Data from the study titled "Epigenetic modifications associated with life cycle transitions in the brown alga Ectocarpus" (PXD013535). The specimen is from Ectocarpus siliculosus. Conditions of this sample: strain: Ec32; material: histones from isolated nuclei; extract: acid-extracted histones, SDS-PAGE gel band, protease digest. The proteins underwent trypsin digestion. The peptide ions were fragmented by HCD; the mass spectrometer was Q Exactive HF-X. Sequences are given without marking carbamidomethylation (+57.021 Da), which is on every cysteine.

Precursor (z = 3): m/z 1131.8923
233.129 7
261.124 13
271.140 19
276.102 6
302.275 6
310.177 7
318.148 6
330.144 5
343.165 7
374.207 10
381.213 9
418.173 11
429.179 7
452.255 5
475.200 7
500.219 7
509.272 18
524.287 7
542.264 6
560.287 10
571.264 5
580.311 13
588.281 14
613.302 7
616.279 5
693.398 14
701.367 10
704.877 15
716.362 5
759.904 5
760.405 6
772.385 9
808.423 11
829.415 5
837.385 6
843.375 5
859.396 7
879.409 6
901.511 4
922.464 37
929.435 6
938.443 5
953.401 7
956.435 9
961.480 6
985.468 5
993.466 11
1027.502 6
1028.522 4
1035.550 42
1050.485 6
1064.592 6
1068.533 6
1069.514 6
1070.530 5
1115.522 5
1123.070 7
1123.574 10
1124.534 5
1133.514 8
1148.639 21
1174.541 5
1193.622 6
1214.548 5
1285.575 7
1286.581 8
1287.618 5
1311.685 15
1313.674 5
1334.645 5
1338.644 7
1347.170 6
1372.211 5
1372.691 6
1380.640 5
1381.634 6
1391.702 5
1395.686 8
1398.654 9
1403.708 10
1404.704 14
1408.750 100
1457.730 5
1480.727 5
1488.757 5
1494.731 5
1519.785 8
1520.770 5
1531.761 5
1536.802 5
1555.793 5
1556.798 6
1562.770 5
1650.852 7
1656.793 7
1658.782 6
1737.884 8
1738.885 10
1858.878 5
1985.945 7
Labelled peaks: 233.129 internal PY-CO, 261.124 internal PY, 271.140 b3, 276.102 internal QM(+15.99), 310.177 y2, 318.148 internal M(+15.99)GI, 330.144 internal SNQ, 343.165 internal IND, 374.207 internal PYI, 381.213 y3, 418.173 b4, 452.255 y4, 475.200 b5, 509.272 y5, 524.287 b6-CH4SO, 560.287 a6, 571.264 b6-NH3, 580.311 y6, 588.281 b6, 693.398 y7, 701.367 b7, 704.877 y13(2+), 716.362 internal PYIIND, 759.904 y14-H2O(2+), 760.405 y14-NH3(2+), 808.423 y8, 922.464 y9, 929.435 b17(2+), 993.466 b18(2+), 1035.550 y10, 1050.485 b10, 1123.070 y20(2+), 1123.574 y20(2+) M+1, 1148.639 y11, 1311.685 y12, 1338.644 y24-NH3(2+), 1347.170 y24(2+), 1403.708 y25(2+), 1408.750 y13, 1488.757 y27(2+), 1519.785 y14-NH3, 1536.802 y14, 1650.852 y15, 1656.793 b15, 1737.884 y16, 1738.885 y16 M+1, 1985.945 b18
Peptide candidates: {"AAQM(+15.99)GILAM(+15.99)MVHEQLSNQPYIINDLAGAAYK": "55%", "AAQM(+15.99)GILAMM(+15.99)VHEQLSNQPYIINDLAGAAYK": "40%"}
The site of the modification is ambiguous.
Protein match: Light harvesting complex protein (LHCP6, D7FNP8)
Location: 147-177
Observed mass: 3392.655 Da